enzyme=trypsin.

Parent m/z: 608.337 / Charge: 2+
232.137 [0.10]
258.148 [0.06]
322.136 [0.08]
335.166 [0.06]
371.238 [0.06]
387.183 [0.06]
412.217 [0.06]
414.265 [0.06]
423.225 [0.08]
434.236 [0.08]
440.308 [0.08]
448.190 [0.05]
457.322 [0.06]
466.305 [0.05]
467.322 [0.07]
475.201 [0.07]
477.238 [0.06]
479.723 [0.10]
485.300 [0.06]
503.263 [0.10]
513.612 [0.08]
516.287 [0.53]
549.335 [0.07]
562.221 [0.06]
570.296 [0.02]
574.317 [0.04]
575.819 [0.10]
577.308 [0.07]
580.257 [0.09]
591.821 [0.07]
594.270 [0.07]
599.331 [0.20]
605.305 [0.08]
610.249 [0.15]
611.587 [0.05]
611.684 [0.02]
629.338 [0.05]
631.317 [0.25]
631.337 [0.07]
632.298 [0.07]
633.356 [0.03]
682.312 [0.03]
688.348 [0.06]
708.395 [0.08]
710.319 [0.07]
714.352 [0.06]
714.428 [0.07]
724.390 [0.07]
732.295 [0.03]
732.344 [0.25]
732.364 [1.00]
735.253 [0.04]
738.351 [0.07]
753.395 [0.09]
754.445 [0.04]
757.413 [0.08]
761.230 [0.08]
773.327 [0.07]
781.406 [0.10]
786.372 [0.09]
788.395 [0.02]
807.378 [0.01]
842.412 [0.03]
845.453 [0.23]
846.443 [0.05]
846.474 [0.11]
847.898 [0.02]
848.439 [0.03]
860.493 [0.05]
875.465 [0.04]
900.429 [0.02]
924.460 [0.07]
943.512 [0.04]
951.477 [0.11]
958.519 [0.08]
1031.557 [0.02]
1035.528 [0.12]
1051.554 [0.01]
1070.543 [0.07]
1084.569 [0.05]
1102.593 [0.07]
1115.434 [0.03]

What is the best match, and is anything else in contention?
LGSILTDGQVGR (almost certain)

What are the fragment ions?
232.14 [y2], 258.15 [b3], 423.23 [y8++], 466.31 [b5-H2O], 516.29 [y5], 599.33 [precursor-H2O++], 631.32 [y6], 714.35 [y7-H2O], 732.36 [y7], 757.41 [b8], 845.45 [y8], 958.52 [y9], 1084.57 [y11-H2O], 1102.59 [y11]